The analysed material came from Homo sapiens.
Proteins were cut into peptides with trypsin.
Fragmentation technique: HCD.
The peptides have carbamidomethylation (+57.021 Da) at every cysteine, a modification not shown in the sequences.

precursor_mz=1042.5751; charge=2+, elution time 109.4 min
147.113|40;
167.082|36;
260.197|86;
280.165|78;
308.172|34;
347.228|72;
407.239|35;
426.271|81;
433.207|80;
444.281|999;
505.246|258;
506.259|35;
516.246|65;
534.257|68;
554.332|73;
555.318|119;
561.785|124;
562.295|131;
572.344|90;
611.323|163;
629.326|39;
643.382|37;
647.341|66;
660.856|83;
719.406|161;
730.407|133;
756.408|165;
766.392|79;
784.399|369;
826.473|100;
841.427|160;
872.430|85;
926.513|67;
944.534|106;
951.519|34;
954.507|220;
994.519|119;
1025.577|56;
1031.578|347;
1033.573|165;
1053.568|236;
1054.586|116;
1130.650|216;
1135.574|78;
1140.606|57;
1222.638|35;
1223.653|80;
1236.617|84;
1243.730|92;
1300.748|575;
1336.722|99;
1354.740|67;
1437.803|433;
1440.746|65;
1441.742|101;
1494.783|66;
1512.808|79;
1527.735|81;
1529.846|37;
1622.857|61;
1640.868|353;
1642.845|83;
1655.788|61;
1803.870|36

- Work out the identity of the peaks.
  y1 at 147.113 | y2 at 260.197 | int. LHG at 308.172 | y3 at 347.228 | int. HGLV at 407.239 | y4-H2O at 426.271 | b4 at 433.207 | y4 at 444.281 | a5 at 506.259 | b5-H2O at 516.246 | b5 at 534.257 | y5-H2O at 554.332 | y5-NH3 at 555.318 | y5 at 572.344 | b6-H2O at 629.326 | y6 at 643.382 | b6 at 647.341 | y14^2+ at 719.406 | y7 at 730.407 | a7 at 756.408 | b7-H2O at 766.392 | b7 at 784.399 | y16^2+ at 826.473 | b8 at 841.427 | a9 at 926.513 | y9 at 944.534 | b9 at 954.507 | a10 at 1025.577 | y10 at 1031.578 | precursor-H2O^2+ at 1033.573 | b10 at 1053.568 | y11 at 1130.650 | b11 at 1140.606 | b12-H2O at 1223.653 | y12 at 1243.730 | y13 at 1300.748 | b13-H2O at 1336.722 | b13 at 1354.740 | y14 at 1437.803 | b15-H2O at 1494.783 | b15 at 1512.808 | b16-H2O at 1622.857 | b16 at 1640.868

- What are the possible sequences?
  1. LGFDTLHGLVSTLSAQPSLK | 99%

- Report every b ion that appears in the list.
  b4, b5, b6, b7, b8, b9, b10, b11, b13, b15 and b16.